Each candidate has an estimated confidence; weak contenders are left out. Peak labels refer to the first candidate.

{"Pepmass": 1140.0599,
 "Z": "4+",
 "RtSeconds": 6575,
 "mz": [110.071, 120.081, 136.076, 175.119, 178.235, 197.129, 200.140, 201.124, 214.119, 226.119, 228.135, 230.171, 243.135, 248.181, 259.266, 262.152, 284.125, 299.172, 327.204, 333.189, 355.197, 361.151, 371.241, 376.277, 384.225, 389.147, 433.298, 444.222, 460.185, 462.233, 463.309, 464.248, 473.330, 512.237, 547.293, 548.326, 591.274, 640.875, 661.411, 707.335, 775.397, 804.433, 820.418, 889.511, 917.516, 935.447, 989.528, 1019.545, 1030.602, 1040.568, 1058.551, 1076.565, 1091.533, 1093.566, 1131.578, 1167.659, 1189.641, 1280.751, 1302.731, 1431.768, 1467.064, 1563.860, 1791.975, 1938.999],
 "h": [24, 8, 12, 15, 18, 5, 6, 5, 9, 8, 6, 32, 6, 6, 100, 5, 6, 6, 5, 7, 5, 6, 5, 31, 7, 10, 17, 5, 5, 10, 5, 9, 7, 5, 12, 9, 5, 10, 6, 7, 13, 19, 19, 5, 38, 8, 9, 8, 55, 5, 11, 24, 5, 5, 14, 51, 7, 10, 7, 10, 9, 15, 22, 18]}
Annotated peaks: 175.12 y1 +R | 333.19 y3 +GT | 462.23 y4 +E | 591.27 y5 +E | 775.40 y7 +AI | 989.53 y9 +TI | 1076.57 y10 +S | 1189.64 y11 +I | 1302.73 y12 +L | 1431.77 y13 +E | 547.29 b3 +[TMT6plex]-TTD | 804.43 b6 +VTG | 917.52 b7 +I | 1030.60 b8 +I | 1167.66 b9 +H | 1280.75 b10 +L | 640.88 b10++ | 1563.86 b13 +PEG | 1791.98 b15 +VE | 1939.00 b16 +M[Oxidation] | 1019.55 b17++ +V | 444.22 y4-H2O | 1058.55 y10-H2O | 201.12 int(VT) | 214.12 int(NV) | 243.14 int(EL) | 284.13 int(PEG) | 512.24 int(PEGVE) | 110.07 H immonium | 230.17 tag ion
Candidate sequences:
* [TMT6plex]-TTDVTGIIHLPEGVEM[Oxidation]VMPGDNTEMNVELISTIAIEEGTR, more likely than not
* [TMT6plex]-TTDVTGIIHLPEGVEMVMPGDNTEM[Oxidation]NVELISTIAIEEGTR, less likely
* [TMT6plex]-TTDVTGIIHLPEGVEMVM[Oxidation]PGDNTEMNVELISTIAIEEGTR, less likely
Source protein: Elongation factor Tu (tuf, P33166)
Location: 337-376
Neutral mass: 4556.210 Da

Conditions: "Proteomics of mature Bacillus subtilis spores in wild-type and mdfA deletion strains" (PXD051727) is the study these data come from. The sample was prepared from Bacillus subtilis PY79. Experimental condition: strain: PY79; material: mature spores; extract: high pH reversed-phase peptide fraction; fraction: 3. Proteins were cut into peptides with trypsin. MS instrument: Orbitrap Fusion.